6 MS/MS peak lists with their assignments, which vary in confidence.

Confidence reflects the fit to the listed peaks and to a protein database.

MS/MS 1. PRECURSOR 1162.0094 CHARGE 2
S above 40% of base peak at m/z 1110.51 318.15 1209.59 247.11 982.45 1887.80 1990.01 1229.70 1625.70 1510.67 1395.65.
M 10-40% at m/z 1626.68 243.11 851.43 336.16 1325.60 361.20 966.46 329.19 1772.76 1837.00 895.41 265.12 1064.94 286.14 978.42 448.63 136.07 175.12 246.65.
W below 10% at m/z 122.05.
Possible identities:
1. YTAVDFDDADVQSC[Carbamidomethyl]FLNWR selected as M+1	firm
Bond coverage: 13 of 18
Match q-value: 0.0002
Peak labels: 1110.51 -> y8 | 318.15 -> b3-H2O | 1209.59 -> y9 | 247.11 -> b2-H2O | 982.45 -> y7 | 1887.80 -> y15 | 1625.70 -> y13 | 1510.67 -> y12 | 1395.65 -> y11 | 336.16 -> b3 | 361.20 -> y2 | 1772.76 -> y14 | 895.41 -> y6 | 265.12 -> b2 | 286.14 -> int AVD | 136.07 -> imm(Y) | 175.12 -> y1

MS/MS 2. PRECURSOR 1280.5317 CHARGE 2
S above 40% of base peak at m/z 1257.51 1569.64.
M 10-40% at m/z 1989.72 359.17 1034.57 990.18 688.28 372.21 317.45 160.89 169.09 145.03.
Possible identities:
1. NPFAEEATEPTNPFNEDDDYDK selected as M+2	tentative
Peak labels: 1257.51 -> y10 | 1569.64 -> y13 | 359.17 -> b3 | 688.28 -> b6

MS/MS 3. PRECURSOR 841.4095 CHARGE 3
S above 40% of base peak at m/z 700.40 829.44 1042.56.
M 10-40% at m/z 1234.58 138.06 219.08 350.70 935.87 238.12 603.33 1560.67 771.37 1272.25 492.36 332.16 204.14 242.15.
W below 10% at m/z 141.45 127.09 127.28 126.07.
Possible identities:
1. AM[Oxidation]LYTAVEEAPSAENVEPEVLSR selected as M+1	tentative
Peak labels: 700.40 -> y6 | 829.44 -> y7 | 1042.56 -> y9 | 219.08 -> b2 | 350.70 -> y6 2+ | 332.16 -> b3

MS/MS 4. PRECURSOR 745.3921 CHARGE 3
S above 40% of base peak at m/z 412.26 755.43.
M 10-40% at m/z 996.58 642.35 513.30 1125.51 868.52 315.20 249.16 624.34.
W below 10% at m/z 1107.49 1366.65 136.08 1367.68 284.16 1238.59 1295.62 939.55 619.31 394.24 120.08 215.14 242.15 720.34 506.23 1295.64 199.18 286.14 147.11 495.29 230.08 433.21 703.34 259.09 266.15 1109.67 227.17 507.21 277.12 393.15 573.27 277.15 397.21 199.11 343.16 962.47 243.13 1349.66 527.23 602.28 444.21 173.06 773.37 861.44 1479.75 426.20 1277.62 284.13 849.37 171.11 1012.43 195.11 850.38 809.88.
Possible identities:
1. LYN[Deamidated]NITFEELGALLETPPAK	tentative
2. LYNN[Deamidated]ITFEELGALLETPPAK	speculative
Positional isomers that this scan does not fully resolve.
Peak labels under the best match: 412.26 -> y4 | 755.43 -> y7 | 996.58 -> y10 | 642.35 -> y6 | 513.30 -> y5 | 1125.51 -> b9 | 868.52 -> y8 | 315.20 -> y3 | 249.16 -> a2 | 624.34 -> y6-H2O | 1107.49 -> b9-H2O | 1366.65 -> b12 | 136.08 -> imm(Y) | 1238.59 -> b10 | 1295.62 -> b11 | 939.55 -> y9 | 619.31 -> b5 | 394.24 -> y4-H2O | 120.08 -> imm(F) | 215.14 -> int IT | 242.15 -> int LGA | 506.23 -> b4 | 199.18 -> int LL-CO | 147.11 -> y1 | 495.29 -> y5-H2O | 230.08 -> int N[Deamidated]N | 703.34 -> b6-NH3 | 259.09 -> int EE | 266.15 -> int PPA | 1109.67 -> y11 | 227.17 -> int LL | 507.21 -> int TFEE | 277.12 -> int FE | 277.15 -> b2 | 199.11 -> int TP | 343.16 -> int N[Deamidated]NI | 243.13 -> int EL | 602.28 -> b5-NH3 | 1479.75 -> b13 | 1277.62 -> b11-H2O | 171.11 -> int LG | 195.11 -> int PP

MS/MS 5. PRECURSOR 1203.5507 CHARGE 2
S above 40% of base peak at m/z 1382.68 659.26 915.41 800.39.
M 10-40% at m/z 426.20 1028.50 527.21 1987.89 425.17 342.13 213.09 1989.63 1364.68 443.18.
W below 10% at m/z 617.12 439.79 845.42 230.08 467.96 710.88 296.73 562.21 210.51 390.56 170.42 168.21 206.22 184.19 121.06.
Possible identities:
1. TSTEPDETYPGSLLN[Deamidated]FDDLYK	good
Precursor error: +2.9 ppm
Bond coverage: 5 of 20
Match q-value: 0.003
Peak labels: 1382.68 -> y12 | 915.41 -> y7 | 800.39 -> y6 | 1028.50 -> y8 | 1987.89 -> y17 | 342.13 -> int EPD | 213.09 -> int PD | 1364.68 -> y12-H2O | 443.18 -> int TEPD

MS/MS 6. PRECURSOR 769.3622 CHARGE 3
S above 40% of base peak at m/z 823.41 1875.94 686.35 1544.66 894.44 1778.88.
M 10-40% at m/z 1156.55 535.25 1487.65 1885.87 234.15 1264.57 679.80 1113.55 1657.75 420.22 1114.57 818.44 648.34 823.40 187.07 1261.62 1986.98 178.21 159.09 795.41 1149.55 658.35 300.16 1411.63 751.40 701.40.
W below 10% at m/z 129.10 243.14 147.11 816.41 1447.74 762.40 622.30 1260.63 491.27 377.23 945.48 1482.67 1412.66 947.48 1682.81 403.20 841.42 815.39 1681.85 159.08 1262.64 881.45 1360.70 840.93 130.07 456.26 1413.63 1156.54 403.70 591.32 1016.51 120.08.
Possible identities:
1. RVAETEHAFDSDEGIIDWSK selected as M+1	firm
Bond coverage: 15 of 19
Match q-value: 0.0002
Peak labels: 823.41 -> b7 | 686.35 -> b6 | 1544.66 -> b14 | 894.44 -> b8 | 535.25 -> y4 | 1487.65 -> b13 | 1885.87 -> b17 | 234.15 -> y2 | 1264.57 -> y11 | 679.80 -> b12 2+ | 1657.75 -> b15 | 420.22 -> y3 | 818.44 -> y7 | 648.34 -> y5 | 187.07 -> int EG | 159.09 -> imm(W) | 795.41 -> a7 | 1149.55 -> y10 | 658.35 -> a6 | 300.16 -> int VAE | 1411.63 -> y12 | 129.10 -> y1-H2O | 147.11 -> y1 | 622.30 -> b11 2+ | 1482.67 -> y13 | 947.48 -> y8 | 403.20 -> y3-NH3 | 159.08 -> int EG-CO | 456.26 -> b4 | 1156.54 -> b10 | 403.70 -> b7-NH3 2+ | 120.08 -> imm(F)

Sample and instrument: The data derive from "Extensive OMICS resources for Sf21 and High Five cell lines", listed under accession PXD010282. The study covers Spodoptera frugiperda and Trichoplusia ni. The peptides come from proteins digested with trypsin. Fragment peaks have been charge-reduced to 1+ wherever their charge could be determined.